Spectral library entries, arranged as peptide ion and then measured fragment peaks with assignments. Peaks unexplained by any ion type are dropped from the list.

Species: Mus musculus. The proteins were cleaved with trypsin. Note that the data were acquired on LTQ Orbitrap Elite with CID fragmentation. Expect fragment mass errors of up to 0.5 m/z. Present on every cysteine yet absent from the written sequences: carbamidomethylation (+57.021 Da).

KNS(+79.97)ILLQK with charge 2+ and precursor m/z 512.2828
388.2,"3.3" [y3]
425.2,"3.6" [b4-H3PO4]
463.4,"100.0" [precursor-H3PO4^2+]
651.4,"3.6" [b6-H3PO4]
749.4,"2.8" [b6]
779.5,"3.0" [b7-H3PO4]
797.5,"3.7" [y7-H3PO4]
895.6,"4.0" [y7]
Posterior probability: 98%

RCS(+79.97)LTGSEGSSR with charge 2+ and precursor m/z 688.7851
386.1,"1.3" [b3-H3PO4]
622.3,"3.9" [y6]
623.3,"1.2" [y6 isotope]
639.6,"100.0" [precursor-H3PO4^2+]
780.4,"2.7" [y8]
893.4,"2.9" [y9]
Posterior probability: 99%

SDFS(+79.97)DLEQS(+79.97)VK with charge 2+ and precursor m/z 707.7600
315.3,"1.7" [y3-H3PO4]
413.2,"4.6" [y3]
419.2,"1.6" [b4-H3PO4]
534.2,"1.9" [b5-H3PO4]
541.1,"3.1" [y4]
557.9,"9.4" [y9-H3PO4^2+]
606.9,"11.5" [y9^2+]
647.3,"5.3" [b6-H3PO4]
648.3,"1.7" [b6-H3PO4 isotope]
658.8,"100.0" [precursor-H3PO4^2+]
670.3,"3.6" [y5]
685.4,"1.7" [y6-H3PO4]
776.3,"3.3" [b7-H3PO4]
777.4,"1.5" [b7-H3PO4 isotope]
783.4,"3.3" [y6]
898.5,"2.2" [y7]
899.4,"1.4" [y7 isotope]
904.4,"3.9" [b8-H3PO4]
967.4,"2.3" [y8-H3PO4]
1065.3,"3.0" [y8]
1066.4,"1.6" [y8 isotope]
1170.5,"2.8" [b10-H3PO4]
1171.5,"1.4" [b10-H3PO4 isotope]
Posterior probability: 99%